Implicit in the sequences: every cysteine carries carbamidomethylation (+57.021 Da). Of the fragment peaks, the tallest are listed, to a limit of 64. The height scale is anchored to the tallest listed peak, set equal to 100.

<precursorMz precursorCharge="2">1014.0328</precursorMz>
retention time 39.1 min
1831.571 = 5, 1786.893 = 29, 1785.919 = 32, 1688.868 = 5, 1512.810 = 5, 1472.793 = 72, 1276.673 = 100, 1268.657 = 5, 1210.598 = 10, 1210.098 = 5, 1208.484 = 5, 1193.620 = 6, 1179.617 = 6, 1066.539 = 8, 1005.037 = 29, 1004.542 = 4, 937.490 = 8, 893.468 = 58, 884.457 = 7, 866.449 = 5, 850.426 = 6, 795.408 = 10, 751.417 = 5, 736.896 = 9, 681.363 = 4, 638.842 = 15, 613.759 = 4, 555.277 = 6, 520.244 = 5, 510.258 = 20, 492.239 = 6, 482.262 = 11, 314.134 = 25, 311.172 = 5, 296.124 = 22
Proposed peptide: QLPSEPVPLEAAFLSICR 0.99
Modified residues: only the fixed ones | Chemical formula: C91H147N23O27S | Calculated mass: 2026.0557 Da | Error: -2.3 ppm | Share of listed intensity explained: 80% | Order taken from the database: Q1-L2, S4-E5, P6-V7, F13-R18
Ions assigned:
- y11, 1276.673
- y13, 1472.793
- y16++, 893.468
- y16, 1785.919
- prec-H2O++, 1005.037
- int. PSE, 314.134
- int. PSE-H2O, 296.124
- int. PSEPV, 510.258
- y11++, 638.842
- int. PLEAA, 482.262
- y6, 795.408
- y13++, 736.896
- y8, 937.490
- y9, 1066.539
- y16-H2O++, 884.457
- y10, 1179.617
- b5, 555.277
- y15, 1688.868
- y7, 866.449

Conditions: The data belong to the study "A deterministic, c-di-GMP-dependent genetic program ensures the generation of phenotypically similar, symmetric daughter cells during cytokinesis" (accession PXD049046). Sample source (organism): Myxococcus xanthus. Cells with biotin 100 µM and cephalexin 35 µg/ml for 4 h; RIPA lysis, streptavidin bead enrichment, on-bead trypsin digest, C18 desalting; nanoLC C18 40 min gradient, Orbitrap Exploris 480, data-dependent acquisition. Conditions of this sample: material: cells; treatment: biotin 100 µM and cephalexin 35 µg/ml; time: 4 h; medium: 1% CTT liquid medium; extract: streptavidin enrichment of biotinylated proteins, on-bead tryptic digest. The peptides result from digestion with trypsin. Spectra from Orbitrap Exploris 480, fragmentation method HCD.